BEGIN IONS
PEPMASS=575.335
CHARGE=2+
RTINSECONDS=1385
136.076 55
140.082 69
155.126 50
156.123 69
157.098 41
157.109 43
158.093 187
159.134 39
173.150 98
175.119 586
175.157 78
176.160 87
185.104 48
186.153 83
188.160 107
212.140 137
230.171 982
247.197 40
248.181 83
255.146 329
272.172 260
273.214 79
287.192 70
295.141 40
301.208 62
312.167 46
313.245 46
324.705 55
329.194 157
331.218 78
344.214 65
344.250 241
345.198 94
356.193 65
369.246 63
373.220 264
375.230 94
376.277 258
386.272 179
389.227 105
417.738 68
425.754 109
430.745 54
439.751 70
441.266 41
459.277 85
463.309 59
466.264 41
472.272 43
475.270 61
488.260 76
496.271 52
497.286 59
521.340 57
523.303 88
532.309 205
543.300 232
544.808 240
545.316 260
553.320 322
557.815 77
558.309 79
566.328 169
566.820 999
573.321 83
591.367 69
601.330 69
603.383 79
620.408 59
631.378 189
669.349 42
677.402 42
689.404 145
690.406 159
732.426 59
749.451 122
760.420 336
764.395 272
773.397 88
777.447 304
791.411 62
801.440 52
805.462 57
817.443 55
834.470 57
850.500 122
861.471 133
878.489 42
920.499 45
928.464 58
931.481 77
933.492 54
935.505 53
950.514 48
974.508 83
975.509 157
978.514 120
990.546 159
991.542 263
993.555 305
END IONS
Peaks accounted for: 136.076 imm(Y), 157.109 y1-H2O, 158.093 y1-NH3, 175.119 y1, 230.171 whole tag, 255.146 y2-NH3, 272.172 y2, 356.193 y3-NH3, 373.220 y3, 386.272 b1, 389.227 b4^2, 430.745 b5-H2O^2, 439.751 b5^2, 521.340 a2, 532.309 b2-NH3, 566.328 p-H2O^2, 566.820 p-NH3^2, 601.330 y5, 620.408 a3, 631.378 b3-NH3, 749.451 a4, 760.420 b4-NH3, 764.395 y6, 777.447 b4, 850.500 a5, 861.471 b5-NH3, 878.489 b5
Candidate: (tmt)-RYVETPR
Probability correct: 0.95
Lower-ranked matches: nothing close
Modifications: a TMT 6/10/11-plex tag on the N-terminus
Formula: C48[13C]4H85N14[15N]O14
Bonds covered: 5 of 6
Source protein: Neurofilament light polypeptide (Nefl, P08551)
Position in protein: 17-23
Order not fixed by the main ion series: V3-E4

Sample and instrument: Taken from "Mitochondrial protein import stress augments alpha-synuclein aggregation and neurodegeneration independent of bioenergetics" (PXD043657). Sample source (organism): Mus musculus. Recorded for this sample: material: spinal cord, Triton X-100 insoluble fraction; extract: 0.5% Triton X-100 insoluble fraction. The protein sample was treated with trypsin for digestion. Source instrument: Orbitrap Fusion Lumos.